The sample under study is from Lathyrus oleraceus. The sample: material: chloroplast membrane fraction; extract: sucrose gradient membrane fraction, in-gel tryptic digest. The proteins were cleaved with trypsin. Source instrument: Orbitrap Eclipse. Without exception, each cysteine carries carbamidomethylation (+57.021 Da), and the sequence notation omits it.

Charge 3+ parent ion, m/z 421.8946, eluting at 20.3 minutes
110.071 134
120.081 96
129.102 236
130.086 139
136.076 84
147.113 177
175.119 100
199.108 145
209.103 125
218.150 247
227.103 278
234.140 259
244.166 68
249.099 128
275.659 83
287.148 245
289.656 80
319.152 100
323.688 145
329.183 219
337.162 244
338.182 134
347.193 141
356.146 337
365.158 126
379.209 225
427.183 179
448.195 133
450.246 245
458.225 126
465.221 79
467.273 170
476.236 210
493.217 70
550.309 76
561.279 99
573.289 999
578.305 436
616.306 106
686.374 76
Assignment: LQHAQLPEEAK (near certain, 99%)
PTMs: none | Chemical formula: C55H90N16O18 | Theoretical neutral mass: 1262.6619 Da | Mass error: +0.1 ppm | Bonds covered: 8 of 10 | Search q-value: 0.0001 | Neutral mass: 1262.662 Da
Interpreted peaks:
110.071 134 imm. H
120.081 96 unknown
129.102 236 y1-H2O
130.086 139 y1-NH3
136.076 84 unknown
147.113 177 y1
175.119 100 unknown
199.108 145 internal PE-CO
209.103 125 internal HA
218.150 247 y2
227.103 278 internal PE
234.140 259 unknown
244.166 68 unknown
249.099 128 unknown
275.659 83 unknown
287.148 245 y5++
289.656 80 b5++
319.152 100 unknown
323.688 145 unknown
329.183 219 y3-H2O
337.162 244 internal QHA
338.182 134 unknown
347.193 141 y3
356.146 337 internal PEE
365.158 126 unknown
379.209 225 b3
427.183 179 internal PEEA
448.195 133 unknown
450.246 245 b4
458.225 126 y4-H2O
465.221 79 internal QHAQ
467.273 170 unknown
476.236 210 y4
493.217 70 unknown
550.309 76 a5
561.279 99 b5-NH3
573.289 999 y5
578.305 436 b5
616.306 106 unknown
686.374 76 y6